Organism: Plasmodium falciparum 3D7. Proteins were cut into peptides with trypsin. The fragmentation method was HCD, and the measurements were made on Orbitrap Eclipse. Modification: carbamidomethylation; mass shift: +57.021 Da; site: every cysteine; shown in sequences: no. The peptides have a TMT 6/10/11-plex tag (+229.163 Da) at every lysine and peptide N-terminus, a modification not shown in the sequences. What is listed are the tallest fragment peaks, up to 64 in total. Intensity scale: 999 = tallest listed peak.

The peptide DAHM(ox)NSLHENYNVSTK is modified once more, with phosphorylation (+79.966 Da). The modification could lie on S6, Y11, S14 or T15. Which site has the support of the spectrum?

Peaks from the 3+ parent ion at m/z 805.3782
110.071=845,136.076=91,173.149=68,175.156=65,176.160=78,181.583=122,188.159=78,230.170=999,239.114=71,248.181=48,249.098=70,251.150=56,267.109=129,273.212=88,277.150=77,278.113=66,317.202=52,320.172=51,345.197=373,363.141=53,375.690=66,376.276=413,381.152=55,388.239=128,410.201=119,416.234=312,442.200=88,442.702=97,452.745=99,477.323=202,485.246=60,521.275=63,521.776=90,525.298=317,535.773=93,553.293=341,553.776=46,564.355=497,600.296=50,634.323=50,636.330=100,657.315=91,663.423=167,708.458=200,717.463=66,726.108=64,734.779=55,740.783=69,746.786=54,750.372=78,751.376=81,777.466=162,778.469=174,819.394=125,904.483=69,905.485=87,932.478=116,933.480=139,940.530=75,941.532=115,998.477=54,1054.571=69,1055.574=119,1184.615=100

The modification is assigned to S6: DAHM(ox)NS(ph)LHENYNVSTK. Judged by y6+ at 940.530 and y7+ at 1054.571, the fit is to S6 and not to Y11. y3+ at 564.355, y4+ at 663.423 and y5+ at 777.466 will fit S6 but will not fit S14. Supporting ion data: y2+ at 477.323, y3+ at 564.355 and y4+ at 663.423. Fit: S6, not T15.

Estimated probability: 99%
Fragment ions: 230.17: whole tag; 110.07: imm. H; 564.36: y3+; 376.28: y1+; 345.20: b1+; 553.29: b3+; 525.30: a3+; 416.23: b2+; 477.32: y2+; 663.42: y4+; 777.47: y5+; 267.11: int(HE); 388.24: a2+; 636.33: b4-CH4SO+; 442.70: b6-H3PO4++ M+1; 136.08: imm. Y; 442.20: b6-H3PO4++; 750.37: b5-CH4SO+; 277.15: b3++; 940.53: y6+; 239.11: int(HE-CO); 249.10: int(HE-H2O); 1054.57: y7+; 278.11: int(NY); 251.15: int(LH); 381.15: int(HEN); 363.14: int(HEN-H2O); 317.20: a1+